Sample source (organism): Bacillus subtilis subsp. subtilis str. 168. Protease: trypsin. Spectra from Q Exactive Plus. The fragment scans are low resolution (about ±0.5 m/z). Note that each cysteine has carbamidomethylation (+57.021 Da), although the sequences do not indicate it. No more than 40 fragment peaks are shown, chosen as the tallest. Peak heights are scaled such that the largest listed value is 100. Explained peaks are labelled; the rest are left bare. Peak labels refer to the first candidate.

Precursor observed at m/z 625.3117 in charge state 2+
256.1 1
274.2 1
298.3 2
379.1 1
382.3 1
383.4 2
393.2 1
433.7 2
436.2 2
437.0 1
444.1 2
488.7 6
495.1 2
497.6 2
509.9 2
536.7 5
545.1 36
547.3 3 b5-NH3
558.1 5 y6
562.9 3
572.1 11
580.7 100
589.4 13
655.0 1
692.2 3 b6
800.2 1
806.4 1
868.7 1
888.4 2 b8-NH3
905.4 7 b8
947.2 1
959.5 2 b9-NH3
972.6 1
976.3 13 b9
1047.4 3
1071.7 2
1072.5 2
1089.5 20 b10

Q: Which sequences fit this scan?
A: TNSFNQNVALAA - 0.99

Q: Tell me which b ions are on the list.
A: b6, b8, b9 and b10.

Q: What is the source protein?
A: Proteolysis tag peptide encoded by tmRNA Bacil_subti_168 (ssrA, Q5D4Q7), residues 3 to 14.

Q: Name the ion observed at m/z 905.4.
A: Peak m/z 905.4 -> b8: the first 8 residues (TNSFNQNV), charge 1+.